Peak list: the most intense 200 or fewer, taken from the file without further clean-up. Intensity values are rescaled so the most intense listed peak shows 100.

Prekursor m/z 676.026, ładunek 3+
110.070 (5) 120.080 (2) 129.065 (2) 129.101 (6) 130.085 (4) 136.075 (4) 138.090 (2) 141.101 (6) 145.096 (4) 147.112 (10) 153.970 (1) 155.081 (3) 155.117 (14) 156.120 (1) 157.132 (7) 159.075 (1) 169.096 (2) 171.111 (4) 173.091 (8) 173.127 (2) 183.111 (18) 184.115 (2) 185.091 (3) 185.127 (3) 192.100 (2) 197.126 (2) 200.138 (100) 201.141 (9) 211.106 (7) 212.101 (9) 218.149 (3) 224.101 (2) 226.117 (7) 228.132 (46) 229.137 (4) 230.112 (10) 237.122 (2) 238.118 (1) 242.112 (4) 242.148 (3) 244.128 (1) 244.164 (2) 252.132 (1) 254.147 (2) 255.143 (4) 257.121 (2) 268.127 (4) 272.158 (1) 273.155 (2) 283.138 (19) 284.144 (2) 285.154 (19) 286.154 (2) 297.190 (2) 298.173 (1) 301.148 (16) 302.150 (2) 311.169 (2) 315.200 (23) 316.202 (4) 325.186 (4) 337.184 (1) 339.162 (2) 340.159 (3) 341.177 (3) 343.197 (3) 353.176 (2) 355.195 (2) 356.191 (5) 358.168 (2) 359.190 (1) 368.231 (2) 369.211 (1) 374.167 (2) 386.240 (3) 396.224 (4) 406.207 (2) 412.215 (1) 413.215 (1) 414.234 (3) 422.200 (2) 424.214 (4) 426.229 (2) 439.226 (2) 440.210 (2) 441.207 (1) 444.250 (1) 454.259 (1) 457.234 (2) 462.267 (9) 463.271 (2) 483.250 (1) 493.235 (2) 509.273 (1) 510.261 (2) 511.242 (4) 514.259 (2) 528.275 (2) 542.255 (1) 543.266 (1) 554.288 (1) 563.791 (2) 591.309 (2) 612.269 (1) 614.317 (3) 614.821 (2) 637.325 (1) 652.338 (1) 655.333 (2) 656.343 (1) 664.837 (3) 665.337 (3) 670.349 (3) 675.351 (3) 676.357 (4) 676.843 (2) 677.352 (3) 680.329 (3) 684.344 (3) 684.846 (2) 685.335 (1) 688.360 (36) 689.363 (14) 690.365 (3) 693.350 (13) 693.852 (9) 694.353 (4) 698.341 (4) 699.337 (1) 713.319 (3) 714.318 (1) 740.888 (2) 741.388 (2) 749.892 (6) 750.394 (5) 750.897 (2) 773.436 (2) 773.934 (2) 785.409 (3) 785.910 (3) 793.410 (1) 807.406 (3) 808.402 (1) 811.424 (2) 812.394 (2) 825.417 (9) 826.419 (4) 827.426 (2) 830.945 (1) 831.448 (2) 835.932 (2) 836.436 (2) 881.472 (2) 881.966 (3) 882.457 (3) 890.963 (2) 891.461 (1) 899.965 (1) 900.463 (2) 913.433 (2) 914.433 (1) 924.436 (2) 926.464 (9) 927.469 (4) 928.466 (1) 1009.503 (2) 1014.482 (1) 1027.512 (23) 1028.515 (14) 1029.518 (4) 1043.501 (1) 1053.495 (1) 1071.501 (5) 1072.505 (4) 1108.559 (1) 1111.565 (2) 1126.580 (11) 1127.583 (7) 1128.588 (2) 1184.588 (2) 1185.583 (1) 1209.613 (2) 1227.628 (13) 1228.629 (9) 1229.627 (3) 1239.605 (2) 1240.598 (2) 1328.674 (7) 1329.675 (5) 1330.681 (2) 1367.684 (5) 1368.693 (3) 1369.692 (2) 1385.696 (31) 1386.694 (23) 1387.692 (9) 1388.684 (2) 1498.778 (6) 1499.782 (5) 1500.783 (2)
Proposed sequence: NLGATAIGTTVTTHPEFPAK (99%)
Molecular formula: C90H144N24O29
Calculated mass: 2025.0531 Da
Explained intensity: 77%
Bonds covered: 18 of 19
Neutral mass: 2025.056 Da
Annotation: 200.138: a2 | 228.132: b2 | 688.360: y6 | 1385.696: y13 | 315.200: y3 | 1386.694: y13 13C | 1027.512: y9 | 285.154: b3 | 301.148: int(GATA) | 689.363: y6 13C | 1028.515: y9 13C | 693.350: y13++ | 1227.628: y11 | 1126.580: y10 | 147.112: y1 | 230.112: int(GAT) | 212.101: int(GAT-H2O) | 1387.692: y13 13C2 | 462.267: y4 | 201.141: a2 13C | 926.464: y8 | 693.852: y13++ 13C | 825.417: y7 | 1228.629: y11 13C | 173.091: int(AT) | 1328.674: y12 | 1127.583: y10 13C | 211.106: b2-NH3 | 226.117: int(ATA-H2O) | 157.132: int(AI-CO) | 129.101: y1-H2O | 141.101: int(PA-CO) | 1498.778: y14 | 749.892: y14++ | 1329.675: y12 13C | 750.394: y14++ 13C | 1499.782: y14 13C | 110.070: H immonium | 1367.684: y13-H2O | 356.191: b4 | 145.096: int(AT-CO) | 229.137: b2 13C | 130.085: y1-NH3 | 927.469: y8 13C | 1029.518: y9 13C2 | 694.353: y13++ 13C2 | 826.419: y7 13C | 268.127: b3-NH3 | 171.111: int(LG) | 511.242: b6-NH3 | 316.202: y3 13C | 690.365: y6 13C2 | 155.081: int(AT-H2O) | 1368.693: y13-H2O 13C | 218.149: y2 | 340.159: int(TTH) | 785.409: y15++ | 614.317: y11++ | 185.127: int(AI) | 670.349: precursor-NH3+++ | 1229.627: y11 13C2 | 242.148: int(LGA) | 882.457: b10-H2O | 684.344: y13-H2O++ | 807.406: y7-H2O | 343.197: int(LGAT) | 785.910: y15++ 13C | 665.337: y12++ 13C | 664.837: y12++ | 750.897: y14++ 13C2 | 463.271: y4 13C | 439.226: b5-H2O | 514.259: y9++ | 684.846: y13-H2O++ 13C | 440.210: b5-NH3 | 302.150: int(GATA) 13C | 1388.684: y13 13C3 | 563.791: y10++ | 614.821: y11++ 13C | 286.154: b3 13C | 169.096: int(PA) | 1128.588: y10 13C2 | 528.275: b6 | 836.436: y16++ 13C | 740.888: y14-H2O++ | 1500.783: y14 13C2 | 339.162: b4-NH3 | 1330.681: y12 13C2 | 827.426: y7 13C2 | 510.261: b6-H2O | 835.932: y16++ | 297.190: y3-H2O | 374.167: int(PEF) | 900.463: b10 | 120.080: F immonium | 129.065: int(GA) | 1009.503: y9-H2O | 591.309: y5 | 741.388: y14-H2O++ 13C | 1369.692: y13-H2O 13C2 | 254.147: int(IGT-H2O) | 1209.613: y11-H2O | 457.234: b5 | 890.963: y18-H2O++ | 899.965: y18++ | 159.075: int(GT) | 542.255: int(PEFPA) | 244.128: int(ATA) | 359.190: int(GTTV) | 891.461: y18-H2O++ 13C | 298.173: y3-NH3 | 272.158: int(IGT) | 928.466: y8 13C2

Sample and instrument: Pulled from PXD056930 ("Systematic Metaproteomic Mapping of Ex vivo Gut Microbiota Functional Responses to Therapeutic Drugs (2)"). Sample conditions: organism: human gut metagenome; material: feces (ex vivo cultured gut microbiota). Digestion: trypsin. The fragmentation method was HCD, and the measurements were made on Orbitrap Exploris 480.